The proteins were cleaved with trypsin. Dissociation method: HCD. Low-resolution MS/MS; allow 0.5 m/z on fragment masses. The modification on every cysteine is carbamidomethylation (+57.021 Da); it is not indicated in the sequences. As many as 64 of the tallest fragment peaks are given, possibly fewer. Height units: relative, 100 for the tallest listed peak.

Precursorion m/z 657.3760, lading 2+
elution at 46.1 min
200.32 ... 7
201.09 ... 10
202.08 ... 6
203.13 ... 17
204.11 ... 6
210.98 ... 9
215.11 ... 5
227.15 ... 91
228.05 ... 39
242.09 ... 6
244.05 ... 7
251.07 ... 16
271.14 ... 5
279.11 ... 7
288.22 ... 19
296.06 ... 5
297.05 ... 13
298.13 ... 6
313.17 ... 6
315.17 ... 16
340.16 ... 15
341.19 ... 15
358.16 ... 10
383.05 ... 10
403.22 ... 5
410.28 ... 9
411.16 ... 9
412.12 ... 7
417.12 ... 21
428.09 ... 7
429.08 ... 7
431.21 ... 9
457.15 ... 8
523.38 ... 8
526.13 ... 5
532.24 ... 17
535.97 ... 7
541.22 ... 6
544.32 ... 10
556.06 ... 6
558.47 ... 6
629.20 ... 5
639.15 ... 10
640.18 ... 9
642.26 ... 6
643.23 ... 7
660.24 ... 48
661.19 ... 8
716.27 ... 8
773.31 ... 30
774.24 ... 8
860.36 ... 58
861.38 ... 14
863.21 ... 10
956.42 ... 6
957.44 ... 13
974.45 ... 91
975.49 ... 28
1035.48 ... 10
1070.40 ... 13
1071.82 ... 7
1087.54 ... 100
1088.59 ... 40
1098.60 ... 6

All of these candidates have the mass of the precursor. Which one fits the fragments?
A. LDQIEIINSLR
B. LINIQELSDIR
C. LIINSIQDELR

Which one? C, LIINSIQDELR. b and y ions with a match: 3 for A, 8 for B and 13 for C.

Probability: 0.99
Labelled peaks: 227.15 (b2); 271.14 (y2-NH3); 288.22 (y2); 340.16 (b3); 417.12 (y3); 431.21 (y7++); 532.24 (y4); 541.22 (b5); 544.32 (y9++); 642.26 (y5-H2O); 643.23 (y5-NH3); 660.24 (y5); 661.19 (y5 isotope); 773.31 (y6); 774.24 (y6 isotope); 860.36 (y7); 861.38 (y7 isotope); 956.42 (y8-H2O); 957.44 (y8-NH3); 974.45 (y8); 975.49 (y8 isotope); 1087.54 (y9); 1088.59 (y9 isotope)